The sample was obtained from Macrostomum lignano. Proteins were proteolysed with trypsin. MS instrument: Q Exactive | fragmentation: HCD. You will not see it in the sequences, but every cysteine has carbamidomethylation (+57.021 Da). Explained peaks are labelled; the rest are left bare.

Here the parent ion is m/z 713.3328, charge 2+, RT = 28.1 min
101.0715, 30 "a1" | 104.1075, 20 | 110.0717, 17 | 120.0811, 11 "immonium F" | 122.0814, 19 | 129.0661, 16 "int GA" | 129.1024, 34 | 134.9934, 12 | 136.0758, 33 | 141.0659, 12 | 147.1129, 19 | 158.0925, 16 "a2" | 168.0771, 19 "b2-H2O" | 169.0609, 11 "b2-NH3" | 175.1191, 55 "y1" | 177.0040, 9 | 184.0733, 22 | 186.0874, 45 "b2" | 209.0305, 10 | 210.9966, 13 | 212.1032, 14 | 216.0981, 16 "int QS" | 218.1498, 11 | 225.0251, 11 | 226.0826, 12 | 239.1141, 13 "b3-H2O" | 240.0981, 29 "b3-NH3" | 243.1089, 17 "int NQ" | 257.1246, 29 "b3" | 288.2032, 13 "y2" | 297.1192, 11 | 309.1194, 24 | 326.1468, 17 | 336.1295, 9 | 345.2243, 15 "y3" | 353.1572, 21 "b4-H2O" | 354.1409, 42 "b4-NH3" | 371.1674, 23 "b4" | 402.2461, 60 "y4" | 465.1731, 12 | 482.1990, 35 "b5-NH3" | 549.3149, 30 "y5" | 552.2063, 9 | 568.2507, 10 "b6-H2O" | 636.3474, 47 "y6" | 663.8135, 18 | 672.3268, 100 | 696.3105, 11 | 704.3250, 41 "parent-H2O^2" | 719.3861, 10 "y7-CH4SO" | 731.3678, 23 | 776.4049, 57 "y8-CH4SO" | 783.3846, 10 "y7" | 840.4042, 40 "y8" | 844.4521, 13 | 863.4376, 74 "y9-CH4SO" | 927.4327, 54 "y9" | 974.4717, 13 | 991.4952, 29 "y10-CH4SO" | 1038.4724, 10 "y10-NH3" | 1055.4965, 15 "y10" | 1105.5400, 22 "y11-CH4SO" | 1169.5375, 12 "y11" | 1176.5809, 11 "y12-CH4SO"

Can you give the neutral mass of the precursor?
It is 1424.651 Da, since (m/z − 1.00728) × 2 gives that value.

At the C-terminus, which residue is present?
R = arginine.

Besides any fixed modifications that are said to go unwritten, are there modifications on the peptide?
Modified: yes (oxidation on M8).

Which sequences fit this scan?
QGANQSGM[+15.9949]SFGGIR
Probability: 99%